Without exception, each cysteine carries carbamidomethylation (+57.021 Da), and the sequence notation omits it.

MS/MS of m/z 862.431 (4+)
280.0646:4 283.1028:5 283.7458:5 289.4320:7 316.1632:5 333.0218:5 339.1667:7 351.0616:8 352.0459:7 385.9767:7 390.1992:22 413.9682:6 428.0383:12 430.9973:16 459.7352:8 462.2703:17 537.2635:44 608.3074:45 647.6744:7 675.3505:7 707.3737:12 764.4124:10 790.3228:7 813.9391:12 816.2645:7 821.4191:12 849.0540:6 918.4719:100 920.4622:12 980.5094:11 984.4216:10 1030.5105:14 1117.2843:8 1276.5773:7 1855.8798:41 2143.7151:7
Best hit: GVAFAKRIETGM[Oxidation]IHVNDTTINDEPNVAFGGEK
Conf.: 0.90
Formula: C149H236N42O50S
Cleavages seen: 9 of 31
Residues whose order the peaks leave open: G1-H14, N16-I20, N21-E23, G29-K32
Annotation:
* 390.1992 = y4
* 459.7352 = y9 2+
* 537.2635 = y5
* 608.3074 = y6
* 707.3737 = y7
* 764.4124 = b14 2+
* 813.9391 = b15 2+
* 821.4191 = y8
* 918.4719 = y9
* 1276.5773 = y12

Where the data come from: Sample details: organism: Bacillus sp. The proteins were cleaved with trypsin.